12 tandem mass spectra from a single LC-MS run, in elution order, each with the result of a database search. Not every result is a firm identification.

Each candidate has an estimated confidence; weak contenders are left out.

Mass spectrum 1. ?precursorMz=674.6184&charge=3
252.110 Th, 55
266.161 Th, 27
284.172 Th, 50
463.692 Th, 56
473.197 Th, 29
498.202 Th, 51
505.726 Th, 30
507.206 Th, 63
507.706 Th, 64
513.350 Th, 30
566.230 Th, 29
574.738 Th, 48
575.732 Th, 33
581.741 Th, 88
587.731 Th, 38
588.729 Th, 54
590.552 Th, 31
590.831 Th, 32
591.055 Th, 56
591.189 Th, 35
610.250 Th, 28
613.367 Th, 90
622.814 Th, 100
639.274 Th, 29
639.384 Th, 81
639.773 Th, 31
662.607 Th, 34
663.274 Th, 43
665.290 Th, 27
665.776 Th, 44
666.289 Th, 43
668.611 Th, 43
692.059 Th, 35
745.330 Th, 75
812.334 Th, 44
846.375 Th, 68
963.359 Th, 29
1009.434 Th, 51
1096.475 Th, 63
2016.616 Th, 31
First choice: D(-18.01)EYERHNSYTC(+57.02)EATHK
Est. probability: 0.15
Other possibilities: DE(-18.01)YERHNSYTC(+57.02)EATHK 0.10; DEYE(-18.01)RHNSYTC(+57.02)EATHK 0.10
Annotated peaks, assuming the first:
* 284.172 = y2
* 745.330 = y6
* 846.375 = y7
* 1009.434 = y8
* 1096.475 = y9
* 812.334 = b6
* 463.692 = b7++
* 507.206 = b8++
* 266.161 = y2-H2O
* 665.290 = y11-H2O++
* 665.776 = y11-NH3++
* 498.202 = b8-H2O++
* 668.611 = precursor-H2O+++
* 507.706 = b8++ 13C

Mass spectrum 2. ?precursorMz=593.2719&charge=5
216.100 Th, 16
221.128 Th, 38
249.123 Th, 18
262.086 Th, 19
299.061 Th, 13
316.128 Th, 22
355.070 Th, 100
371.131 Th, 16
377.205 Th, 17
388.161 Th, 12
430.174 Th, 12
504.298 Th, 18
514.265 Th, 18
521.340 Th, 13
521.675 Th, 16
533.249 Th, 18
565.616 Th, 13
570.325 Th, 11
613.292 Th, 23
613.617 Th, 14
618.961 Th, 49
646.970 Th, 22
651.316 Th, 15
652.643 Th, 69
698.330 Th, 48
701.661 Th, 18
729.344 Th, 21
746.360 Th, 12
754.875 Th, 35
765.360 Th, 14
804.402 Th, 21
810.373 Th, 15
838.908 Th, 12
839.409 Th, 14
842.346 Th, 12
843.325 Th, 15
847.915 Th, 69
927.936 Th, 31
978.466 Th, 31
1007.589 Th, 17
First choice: SNWEAGNTFTC(+57.02)SVLHE(+57.02)GLHNHHTEK
Est. probability: 0.30
Other possibilities: SNWEAGNTFTC(+57.02)SVLHEGLH(+57.02)NHHTEK 0.25; SNWEAGNTFTC(+57.02)SVLH(+57.02)EGLHNHHTEK 0.20
Annotated peaks, assuming the first:
* 377.205 = y3
* 514.265 = y4
* 651.316 = y5
* 765.360 = y6
* 698.330 = y11++
* 754.875 = y12++
* 804.402 = y13++
* 847.915 = y14++
* 565.616 = y14+++
* 927.936 = y15++
* 618.961 = y15+++
* 978.466 = y16++
* 652.643 = y16+++
* 701.661 = y17+++
* 388.161 = b3
* 249.123 = y4-NH3++
* 746.360 = y12-NH3++
* 838.908 = y14-H2O++
* 839.409 = y14-NH3++
* 371.131 = b3-NH3
* 842.346 = b8-H2O
* 843.325 = b8-NH3
* 262.086 = internal TC(+57.02)
* 316.128 = internal WE
* 430.174 = internal NWE

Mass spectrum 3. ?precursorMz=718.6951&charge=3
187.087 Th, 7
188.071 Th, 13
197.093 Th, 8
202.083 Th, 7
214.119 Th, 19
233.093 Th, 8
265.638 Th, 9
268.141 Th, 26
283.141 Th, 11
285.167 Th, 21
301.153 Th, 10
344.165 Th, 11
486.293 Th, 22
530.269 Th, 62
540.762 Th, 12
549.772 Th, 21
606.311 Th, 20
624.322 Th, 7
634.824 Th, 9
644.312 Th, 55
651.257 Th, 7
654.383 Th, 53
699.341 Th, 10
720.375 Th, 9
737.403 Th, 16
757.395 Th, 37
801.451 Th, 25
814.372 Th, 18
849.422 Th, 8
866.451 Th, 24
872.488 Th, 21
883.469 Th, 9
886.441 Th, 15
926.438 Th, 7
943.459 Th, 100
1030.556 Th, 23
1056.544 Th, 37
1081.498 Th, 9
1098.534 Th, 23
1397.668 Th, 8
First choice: unidentified

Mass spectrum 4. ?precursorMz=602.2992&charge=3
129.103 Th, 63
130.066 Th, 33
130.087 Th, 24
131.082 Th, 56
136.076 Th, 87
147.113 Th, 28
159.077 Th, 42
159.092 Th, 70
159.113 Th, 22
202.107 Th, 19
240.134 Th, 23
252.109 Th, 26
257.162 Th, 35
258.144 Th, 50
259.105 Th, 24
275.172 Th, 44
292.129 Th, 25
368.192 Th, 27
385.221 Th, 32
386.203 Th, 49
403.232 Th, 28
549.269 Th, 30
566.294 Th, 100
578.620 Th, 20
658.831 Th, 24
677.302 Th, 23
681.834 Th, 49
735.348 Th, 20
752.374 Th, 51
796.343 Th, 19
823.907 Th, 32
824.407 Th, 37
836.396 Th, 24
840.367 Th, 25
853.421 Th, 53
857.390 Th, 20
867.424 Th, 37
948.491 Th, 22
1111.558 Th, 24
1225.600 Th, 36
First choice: unknown

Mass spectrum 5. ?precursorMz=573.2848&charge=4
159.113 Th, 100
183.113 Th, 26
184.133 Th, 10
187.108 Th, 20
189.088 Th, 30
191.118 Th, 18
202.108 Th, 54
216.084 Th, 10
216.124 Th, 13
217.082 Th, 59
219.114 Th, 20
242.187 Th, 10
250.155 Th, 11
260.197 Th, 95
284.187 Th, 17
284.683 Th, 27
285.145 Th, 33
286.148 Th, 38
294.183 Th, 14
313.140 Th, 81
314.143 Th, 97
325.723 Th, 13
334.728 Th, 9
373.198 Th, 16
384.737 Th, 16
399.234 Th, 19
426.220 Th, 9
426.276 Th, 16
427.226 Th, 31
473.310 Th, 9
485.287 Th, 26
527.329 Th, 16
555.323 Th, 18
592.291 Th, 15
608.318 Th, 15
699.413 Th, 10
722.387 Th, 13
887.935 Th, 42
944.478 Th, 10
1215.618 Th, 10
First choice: SVSELPIMHQDW(+31.99)LNGKEFK
Est. probability: 0.20
Other possibilities: SVSELPIM(+31.99)HQDWLNGKEFK 0.15
Annotated peaks, assuming the first:
* 294.183 = y2
* 722.387 = y6
* 887.935 = y14++
* 592.291 = y14+++
* 944.478 = y15++
* 187.108 = b2
* 159.113 = a2

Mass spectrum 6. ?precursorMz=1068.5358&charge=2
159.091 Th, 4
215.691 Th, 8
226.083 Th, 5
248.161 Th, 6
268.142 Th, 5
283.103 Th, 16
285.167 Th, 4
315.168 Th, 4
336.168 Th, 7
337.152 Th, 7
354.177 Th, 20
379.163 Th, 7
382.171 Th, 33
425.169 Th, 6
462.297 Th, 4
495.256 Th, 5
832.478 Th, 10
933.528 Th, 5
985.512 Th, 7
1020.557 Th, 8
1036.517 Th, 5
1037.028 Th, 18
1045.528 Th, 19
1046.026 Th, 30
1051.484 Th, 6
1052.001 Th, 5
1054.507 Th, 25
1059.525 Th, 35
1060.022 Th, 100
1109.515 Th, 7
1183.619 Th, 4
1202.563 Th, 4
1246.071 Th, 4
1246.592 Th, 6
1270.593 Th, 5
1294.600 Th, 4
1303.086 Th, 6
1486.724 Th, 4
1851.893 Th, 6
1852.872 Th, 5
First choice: QRPGQGLEWIGEINPS(+27.99)NGR
Est. probability: 0.20
Other possibilities: QRPGQGLEWIGEINPNDGR 0.15
Annotated peaks, assuming the first:
* 1270.593 = y11
* 1851.893 = y17
* 285.167 = b2
* 268.142 = b2-NH3
* 1059.525 = precursor-H2O++
* 1060.022 = precursor-NH3++
* 159.091 = imm(W)

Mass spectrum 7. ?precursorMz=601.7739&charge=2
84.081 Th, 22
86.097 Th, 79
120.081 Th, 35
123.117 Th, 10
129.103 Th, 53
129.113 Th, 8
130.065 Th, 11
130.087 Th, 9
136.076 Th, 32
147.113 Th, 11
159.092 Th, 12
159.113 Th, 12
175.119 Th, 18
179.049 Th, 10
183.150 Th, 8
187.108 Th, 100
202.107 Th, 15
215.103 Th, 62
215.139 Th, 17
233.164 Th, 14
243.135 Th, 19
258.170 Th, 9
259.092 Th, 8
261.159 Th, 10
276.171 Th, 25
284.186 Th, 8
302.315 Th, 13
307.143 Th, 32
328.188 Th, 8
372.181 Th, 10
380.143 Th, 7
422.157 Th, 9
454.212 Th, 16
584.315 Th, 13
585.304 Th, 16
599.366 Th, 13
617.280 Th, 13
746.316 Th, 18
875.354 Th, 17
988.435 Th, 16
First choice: DVIEEYFKC(+57.02)
Est. probability: 0.99
Other possibilities: none found
Intensity explained: 66%
Backbone bonds with an ion: 7 of 8
Annotated peaks:
* 179.049 = y1
* 307.143 = y2
* 454.212 = y3
* 617.280 = y4
* 746.316 = y5
* 875.354 = y6
* 988.435 = y7
* 215.103 = b2
* 328.188 = b3
* 187.108 = a2
* 215.139 = internal IE-CO
* 243.135 = internal IE
* 259.092 = internal EE
* 276.171 = internal FK
* 422.157 = internal EEY
* 84.081 = imm(K-NH3)
* 86.097 = imm(L/I)
* 120.081 = imm(F)
* 136.076 = imm(Y)

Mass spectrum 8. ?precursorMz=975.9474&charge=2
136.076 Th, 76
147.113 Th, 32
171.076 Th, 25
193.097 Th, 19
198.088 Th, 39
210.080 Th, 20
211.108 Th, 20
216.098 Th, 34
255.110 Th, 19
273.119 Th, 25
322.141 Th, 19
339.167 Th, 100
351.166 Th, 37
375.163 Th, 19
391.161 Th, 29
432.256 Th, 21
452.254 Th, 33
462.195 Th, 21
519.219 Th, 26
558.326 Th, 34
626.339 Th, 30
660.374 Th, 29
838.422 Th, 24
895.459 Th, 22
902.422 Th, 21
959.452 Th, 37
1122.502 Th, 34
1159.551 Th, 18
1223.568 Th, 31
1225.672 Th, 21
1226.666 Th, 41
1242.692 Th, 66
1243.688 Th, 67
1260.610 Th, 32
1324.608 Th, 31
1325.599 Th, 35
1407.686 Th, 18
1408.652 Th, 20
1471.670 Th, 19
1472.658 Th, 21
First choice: ASGYTFTTYWM(+15.99)H(+57.02)WVK
Est. probability: 0.65
Other possibilities: ASGYTFTTYW(+15.99)MH(+57.02)WVK 0.10
Annotated peaks, assuming the first:
* 147.113 = y1
* 432.256 = y3
* 626.339 = y4
* 959.452 = y6
* 1122.502 = y7
* 1223.568 = y8
* 1324.608 = y9
* 1471.670 = y10
* 216.098 = b3
* 895.459 = y6-CH4SO
* 1260.610 = y9-CH4SO
* 1407.686 = y10-CH4SO
* 198.088 = b3-H2O
* 462.195 = b5-H2O
* 322.141 = internal GYT
* 136.076 = imm(Y)

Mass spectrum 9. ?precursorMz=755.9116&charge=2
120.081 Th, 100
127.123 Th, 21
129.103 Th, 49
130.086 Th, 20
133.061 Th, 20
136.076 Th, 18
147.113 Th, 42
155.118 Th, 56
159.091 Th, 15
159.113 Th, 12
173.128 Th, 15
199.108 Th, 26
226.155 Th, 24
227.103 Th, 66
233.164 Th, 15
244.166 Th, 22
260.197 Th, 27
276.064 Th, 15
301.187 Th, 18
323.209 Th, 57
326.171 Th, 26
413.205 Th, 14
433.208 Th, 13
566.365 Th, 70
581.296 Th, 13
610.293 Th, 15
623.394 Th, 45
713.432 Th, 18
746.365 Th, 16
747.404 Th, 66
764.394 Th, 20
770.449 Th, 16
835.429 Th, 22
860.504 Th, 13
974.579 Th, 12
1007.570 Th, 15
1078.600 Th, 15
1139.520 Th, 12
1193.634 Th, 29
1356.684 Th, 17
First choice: (+26.02)-KYDAFLASESLIK
Est. probability: 0.85
Other possibilities: none found
Intensity explained: 49%
Backbone bonds with an ion: 9 of 12
Annotated peaks:
* 147.113 = y1
* 260.197 = y2
* 860.504 = y8
* 1007.570 = y9
* 1078.600 = y10
* 1193.634 = y11
* 1356.684 = y12
* 155.118 = b1
* 433.208 = b3
* 764.394 = b6
* 835.429 = b7
* 129.103 = y1-H2O
* 130.086 = y1-NH3
* 127.123 = a1
* 747.404 = precursor-NH3++
* 120.081 = imm(F)
* 136.076 = imm(Y)

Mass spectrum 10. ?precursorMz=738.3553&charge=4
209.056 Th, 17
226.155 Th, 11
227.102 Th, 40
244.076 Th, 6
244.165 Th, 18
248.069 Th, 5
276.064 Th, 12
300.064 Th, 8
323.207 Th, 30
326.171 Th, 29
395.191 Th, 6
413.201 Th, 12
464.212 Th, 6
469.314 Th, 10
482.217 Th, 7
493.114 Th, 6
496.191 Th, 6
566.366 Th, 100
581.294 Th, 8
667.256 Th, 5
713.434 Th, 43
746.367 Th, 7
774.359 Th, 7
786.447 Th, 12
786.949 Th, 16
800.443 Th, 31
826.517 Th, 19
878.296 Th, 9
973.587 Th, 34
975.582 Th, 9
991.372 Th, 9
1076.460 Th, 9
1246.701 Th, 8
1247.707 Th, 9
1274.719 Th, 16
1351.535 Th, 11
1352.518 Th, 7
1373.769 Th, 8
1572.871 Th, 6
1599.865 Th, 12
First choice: DC(+57.02)GC(+57.02)KPC(+57.02)IC(+57.02)TVPEVSS(+27.99)VFIFPPKPK
Est. probability: 0.45
Other possibilities: DC(+57.02)GC(+57.02)KPC(+57.02)IC(+57.02)TVPEVS(+27.99)SVFIFPPKPK 0.45
Annotated peaks, assuming the first:
* 244.165 = y2
* 469.314 = y4
* 566.366 = y5
* 713.434 = y6
* 826.517 = y7
* 973.587 = y8
* 1274.719 = y11
* 1373.769 = y12
* 1599.865 = y14
* 800.443 = y14++
* 276.064 = b2
* 493.114 = b4
* 878.296 = b7
* 991.372 = b8
* 496.191 = b8++
* 1351.535 = b11
* 226.155 = y2-H2O
* 667.256 = b11-H2O++
* 248.069 = a2
* 227.102 = internal PE
* 323.207 = internal PPK
* 326.171 = internal VPE
* 413.201 = internal PEVS

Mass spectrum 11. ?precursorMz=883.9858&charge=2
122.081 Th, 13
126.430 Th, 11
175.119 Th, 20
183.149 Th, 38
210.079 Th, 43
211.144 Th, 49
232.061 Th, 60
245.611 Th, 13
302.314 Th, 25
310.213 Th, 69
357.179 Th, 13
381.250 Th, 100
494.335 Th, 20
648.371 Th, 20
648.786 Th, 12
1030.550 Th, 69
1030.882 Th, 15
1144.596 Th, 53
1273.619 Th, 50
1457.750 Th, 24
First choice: (+26.02)-AIVAIENPADVSVISSR
Est. probability: 0.85
Other possibilities: none found
Intensity explained: 66%
Backbone bonds with an ion: 8 of 16
Annotated peaks:
* 175.119 = y1
* 648.371 = y6
* 1030.550 = y10
* 1144.596 = y11
* 1457.750 = y14
* 211.144 = b2
* 310.213 = b3
* 381.250 = b4
* 494.335 = b5
* 183.149 = a2
* 357.179 = internal IEN

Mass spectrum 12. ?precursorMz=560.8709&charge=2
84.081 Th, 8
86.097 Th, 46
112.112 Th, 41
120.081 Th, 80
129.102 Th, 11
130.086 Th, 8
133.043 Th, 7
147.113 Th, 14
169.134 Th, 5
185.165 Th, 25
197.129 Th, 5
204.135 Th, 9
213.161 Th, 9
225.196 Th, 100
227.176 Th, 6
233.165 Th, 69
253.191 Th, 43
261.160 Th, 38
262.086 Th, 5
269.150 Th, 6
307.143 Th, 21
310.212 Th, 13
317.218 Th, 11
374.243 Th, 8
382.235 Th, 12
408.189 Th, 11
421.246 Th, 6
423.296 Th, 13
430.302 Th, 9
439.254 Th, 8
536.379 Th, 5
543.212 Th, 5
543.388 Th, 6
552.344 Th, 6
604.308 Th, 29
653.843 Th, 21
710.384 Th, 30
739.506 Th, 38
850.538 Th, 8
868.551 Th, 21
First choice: (+26.02)-LLEPVLLLGK
Est. probability: 0.80
Other possibilities: none found
Annotated peaks:
* 147.113 = y1
* 204.135 = y2
* 317.218 = y3
* 430.302 = y4
* 543.388 = y5
* 739.506 = y7
* 868.551 = y8
* 253.191 = b2
* 382.235 = b3
* 129.102 = y1-H2O
* 130.086 = y1-NH3
* 850.538 = y8-H2O
* 112.112 = a1
* 225.196 = a2
* 169.134 = internal PV-CO
* 185.165 = internal VL-CO
* 197.129 = internal PV
* 213.161 = internal VL
* 227.176 = internal LL
* 310.212 = internal PVL
* 423.296 = internal PVLL
* 439.254 = internal LEPV
* 536.379 = internal PVLLL
* 84.081 = imm(K-NH3)
* 86.097 = imm(L/I)

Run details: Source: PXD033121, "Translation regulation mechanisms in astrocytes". Derived from Mus musculus. Peptides were produced with trypsin as the protease. The instrument was Q Exactive HF, and the fragmentation method was HCD.